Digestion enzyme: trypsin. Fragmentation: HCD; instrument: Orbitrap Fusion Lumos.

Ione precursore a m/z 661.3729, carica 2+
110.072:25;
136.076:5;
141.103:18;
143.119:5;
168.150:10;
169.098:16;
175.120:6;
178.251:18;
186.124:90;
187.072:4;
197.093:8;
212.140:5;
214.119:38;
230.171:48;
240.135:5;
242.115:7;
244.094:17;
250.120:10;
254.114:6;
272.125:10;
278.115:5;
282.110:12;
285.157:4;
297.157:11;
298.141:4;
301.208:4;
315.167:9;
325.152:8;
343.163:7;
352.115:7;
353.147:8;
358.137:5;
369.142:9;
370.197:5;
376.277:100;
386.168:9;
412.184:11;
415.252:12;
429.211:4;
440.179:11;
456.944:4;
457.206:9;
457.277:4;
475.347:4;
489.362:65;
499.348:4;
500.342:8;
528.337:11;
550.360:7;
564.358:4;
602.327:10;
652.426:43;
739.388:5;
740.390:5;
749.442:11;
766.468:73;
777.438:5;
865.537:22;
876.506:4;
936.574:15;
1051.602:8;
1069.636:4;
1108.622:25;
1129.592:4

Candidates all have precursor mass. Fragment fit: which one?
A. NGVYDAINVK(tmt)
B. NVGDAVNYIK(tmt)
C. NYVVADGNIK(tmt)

Candidate B. Matched fragment ions of the b and y series: 3 for A, 11 for B and 3 for C.

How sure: 0.99
Annotated peaks:
m/z 376.277: y1
m/z 186.124: a2
m/z 766.468: y4
m/z 489.362: y2
m/z 230.171: whole tag
m/z 652.426: y3
m/z 214.119: b2
m/z 1108.622: y8
m/z 865.537: y5
m/z 244.094: internal GDA
m/z 936.574: y6
m/z 749.442: y4-NH3
m/z 440.179: b5-NH3
m/z 272.125: internal VGD
m/z 250.120: internal NY-CO
m/z 369.142: b4-NH3
m/z 457.206: b5
m/z 386.168: b4
m/z 197.093: b2-NH3
m/z 1051.602: y7
m/z 343.163: internal VGDA
m/z 254.114: b3-NH3
m/z 136.076: Y immonium
m/z 278.115: internal NY
m/z 285.157: internal AVN
m/z 187.072: internal DA
m/z 429.211: a5